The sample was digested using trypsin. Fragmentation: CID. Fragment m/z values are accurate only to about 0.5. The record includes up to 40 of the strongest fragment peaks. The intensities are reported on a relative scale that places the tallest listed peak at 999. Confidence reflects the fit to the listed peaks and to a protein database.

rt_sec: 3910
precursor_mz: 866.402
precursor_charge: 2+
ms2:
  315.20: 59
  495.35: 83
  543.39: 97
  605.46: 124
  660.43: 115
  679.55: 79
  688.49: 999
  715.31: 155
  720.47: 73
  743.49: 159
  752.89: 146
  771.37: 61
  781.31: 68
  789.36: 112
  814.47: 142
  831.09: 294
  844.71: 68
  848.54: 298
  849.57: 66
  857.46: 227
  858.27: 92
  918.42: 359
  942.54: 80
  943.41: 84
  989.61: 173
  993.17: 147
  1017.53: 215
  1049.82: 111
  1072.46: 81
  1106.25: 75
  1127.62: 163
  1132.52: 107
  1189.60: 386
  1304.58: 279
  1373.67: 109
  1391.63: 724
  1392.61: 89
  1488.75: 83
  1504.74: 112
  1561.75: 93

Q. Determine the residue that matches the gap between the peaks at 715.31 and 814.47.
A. Gap: 99.16 | Match: valine (V) | Residue mass: 99.07

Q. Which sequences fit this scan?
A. [Carbamidomethyl]-LGISDGDVEETEDAPK [very likely, 85%]

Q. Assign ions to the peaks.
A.
mz,ion
1391.63,y13
1189.60,y11
918.42,y8
1304.58,y12
857.46,precursor-H2O 2+
1017.53,y9
715.31,b7
752.89,y14 2+
814.47,b8
660.43,y6
789.36,y7
1504.74,y14
1373.67,y13-H2O
1132.52,y10
543.39,b5
1561.75,y15
1392.61,y13 isotope
943.41,b9
1488.75,b14
1072.46,b10
781.31,y15 2+
771.37,y7-H2O
315.20,y3

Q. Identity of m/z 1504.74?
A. That's y14 at m/z 1504.74, in other words the last 14 residues (ISDGDVEETEDAPK), charge 1+.

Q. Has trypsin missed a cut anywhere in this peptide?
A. None were missed.

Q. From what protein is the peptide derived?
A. Protein RecA (recA, A6QGI4), residues 326 to 341.

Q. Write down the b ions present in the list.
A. b5, b7, b8, b9, b10 and b14.